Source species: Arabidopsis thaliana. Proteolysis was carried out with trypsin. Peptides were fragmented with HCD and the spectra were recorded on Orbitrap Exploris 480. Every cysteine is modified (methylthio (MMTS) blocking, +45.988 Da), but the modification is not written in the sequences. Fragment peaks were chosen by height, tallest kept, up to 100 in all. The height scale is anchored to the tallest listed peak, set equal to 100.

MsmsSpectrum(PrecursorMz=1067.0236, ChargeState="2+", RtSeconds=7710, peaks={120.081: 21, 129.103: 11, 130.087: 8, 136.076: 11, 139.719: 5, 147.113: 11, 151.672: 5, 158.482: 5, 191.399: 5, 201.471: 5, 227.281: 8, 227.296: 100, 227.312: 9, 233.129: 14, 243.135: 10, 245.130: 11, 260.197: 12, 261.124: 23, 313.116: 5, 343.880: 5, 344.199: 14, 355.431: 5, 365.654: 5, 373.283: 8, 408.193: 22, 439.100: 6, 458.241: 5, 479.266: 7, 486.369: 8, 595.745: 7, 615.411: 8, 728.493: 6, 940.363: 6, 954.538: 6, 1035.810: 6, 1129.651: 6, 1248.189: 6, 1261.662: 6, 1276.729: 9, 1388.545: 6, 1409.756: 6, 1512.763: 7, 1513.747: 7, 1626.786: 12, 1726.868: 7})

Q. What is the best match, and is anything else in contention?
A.
  YPFVNSCFNAESLEIILK (very strong)

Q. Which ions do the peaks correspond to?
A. 120.081 -> imm. F; 129.103 -> y1-H2O; 130.087 -> y1-NH3; 136.076 -> imm. Y; 147.113 -> y1; 233.129 -> a2; 243.135 -> int. LE; 245.130 -> int. PF; 260.197 -> y2; 261.124 -> b2; 344.199 -> int. PFV; 373.283 -> y3; 408.193 -> b3; 458.241 -> int. PFVN; 486.369 -> y4; 615.411 -> y5; 728.493 -> y6; 1129.651 -> y10; 1276.729 -> y11; 1388.545 -> b12-NH3; 1512.763 -> y13; 1626.786 -> y14

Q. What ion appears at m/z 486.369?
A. m/z 486.369 corresponds to y4, i.e. the last 4 residues (IILK), charge 1+.